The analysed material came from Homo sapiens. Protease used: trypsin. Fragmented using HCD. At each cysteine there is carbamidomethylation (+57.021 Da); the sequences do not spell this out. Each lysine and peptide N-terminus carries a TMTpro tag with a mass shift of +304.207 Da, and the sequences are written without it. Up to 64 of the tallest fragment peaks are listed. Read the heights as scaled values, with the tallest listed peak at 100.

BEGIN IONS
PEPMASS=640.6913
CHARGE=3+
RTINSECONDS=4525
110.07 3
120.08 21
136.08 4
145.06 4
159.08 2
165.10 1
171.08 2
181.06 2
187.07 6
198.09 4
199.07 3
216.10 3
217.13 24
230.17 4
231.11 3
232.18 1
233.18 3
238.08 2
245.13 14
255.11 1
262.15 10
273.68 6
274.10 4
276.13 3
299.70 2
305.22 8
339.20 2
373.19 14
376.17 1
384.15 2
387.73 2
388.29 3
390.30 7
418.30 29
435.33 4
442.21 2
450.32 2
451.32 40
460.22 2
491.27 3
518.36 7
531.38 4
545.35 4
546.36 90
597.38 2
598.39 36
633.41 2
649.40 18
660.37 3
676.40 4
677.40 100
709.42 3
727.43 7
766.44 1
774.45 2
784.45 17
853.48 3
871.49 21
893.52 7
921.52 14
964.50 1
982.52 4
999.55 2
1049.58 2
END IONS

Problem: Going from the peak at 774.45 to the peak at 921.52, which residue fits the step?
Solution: With a residue mass of 147.07, phenylalanine (F) matches the gap of 147.07.

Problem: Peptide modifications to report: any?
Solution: No modifications to list.

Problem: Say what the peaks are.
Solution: 451.32: y1 +K, 598.39: y2 +F, 299.70: y2++, 727.43: y3 +E, 784.45: y4 +G, 871.49: y5 +S, 999.55: y6 +Q, 418.30: b1 +L, 546.36: b2 +Q, 677.40: b3 +M, 774.45: b4 +P, 921.52: b5 +F, 1049.58: b6 +Q, 709.42: y3-H2O, 766.44: y4-H2O, 853.48: y5-H2O, 982.52: y6-NH3, 491.27: y6-H2O++, 660.37: b3-NH3, 390.30: a1, 518.36: a2, 649.40: a3, 893.52: a5, 145.06: int(SG), 159.08: int(GE-CO), 187.07: int(GE), 198.09: int(QS-H2O), 216.10: int(QS), 217.13: int(PF-CO), 245.13: int(PF), 274.10: int(SGE), 276.13: int(FQ), 373.19: int(PFQ), 376.17: int(MPF), 460.22: int(PFQS), 120.08: imm. F, 305.22: tag ion

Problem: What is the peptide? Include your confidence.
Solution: LQMPFQSGEFK
Assignment confidence: 99%